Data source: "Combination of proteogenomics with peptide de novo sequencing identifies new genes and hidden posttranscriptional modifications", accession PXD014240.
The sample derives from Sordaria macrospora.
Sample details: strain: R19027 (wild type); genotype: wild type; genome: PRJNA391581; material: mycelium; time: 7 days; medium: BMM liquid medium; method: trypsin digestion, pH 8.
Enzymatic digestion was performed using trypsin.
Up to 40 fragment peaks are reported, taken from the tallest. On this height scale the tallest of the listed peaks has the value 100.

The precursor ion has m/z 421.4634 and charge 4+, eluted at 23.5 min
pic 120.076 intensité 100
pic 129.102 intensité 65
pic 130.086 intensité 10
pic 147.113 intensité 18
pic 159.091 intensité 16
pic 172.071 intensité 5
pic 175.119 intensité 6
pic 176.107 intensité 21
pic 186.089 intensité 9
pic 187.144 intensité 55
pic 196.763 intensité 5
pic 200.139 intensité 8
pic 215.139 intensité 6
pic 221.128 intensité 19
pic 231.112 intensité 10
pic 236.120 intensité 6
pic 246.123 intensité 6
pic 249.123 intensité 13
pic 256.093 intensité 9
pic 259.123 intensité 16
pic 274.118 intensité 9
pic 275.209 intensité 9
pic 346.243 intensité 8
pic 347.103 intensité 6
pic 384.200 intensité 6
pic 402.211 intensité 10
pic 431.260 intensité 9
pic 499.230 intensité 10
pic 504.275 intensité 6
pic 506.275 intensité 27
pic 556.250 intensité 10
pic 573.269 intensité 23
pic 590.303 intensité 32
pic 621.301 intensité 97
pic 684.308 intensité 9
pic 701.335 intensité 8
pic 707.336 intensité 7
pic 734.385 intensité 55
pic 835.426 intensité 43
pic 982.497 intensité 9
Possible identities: {"KSWNGQFTIDC(+57.02)AKK": "very high, 99%"}
Precursor mass error: -0.1 ppm | Matched intensity: 73% | Bond coverage: 10 of 13 | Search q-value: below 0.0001
Annotated peaks:
m/z 147.11: y1+
m/z 275.21: y2+
m/z 346.24: y3+
m/z 506.28: y4+
m/z 621.30: y5+
m/z 734.39: y6+
m/z 835.43: y7+
m/z 982.50: y8+
m/z 402.21: b3+
m/z 573.27: b5+
m/z 701.34: b6+
m/z 129.10: y1-H2O+
m/z 130.09: y1-NH3+
m/z 384.20: b3-H2O+
m/z 499.23: b4-NH3+
m/z 556.25: b5-NH3+
m/z 684.31: b6-NH3+
m/z 172.07: internal NG
m/z 186.09: internal GQ
m/z 187.14: internal TI-CO
m/z 200.14: internal AK
m/z 215.14: internal TI
m/z 221.13: internal FT-CO
m/z 231.11: internal FT-H2O
m/z 246.12: internal SW-CO
m/z 249.12: internal FT
m/z 274.12: internal SW
m/z 347.10: internal DC(+57.02)A
m/z 159.09: W immonium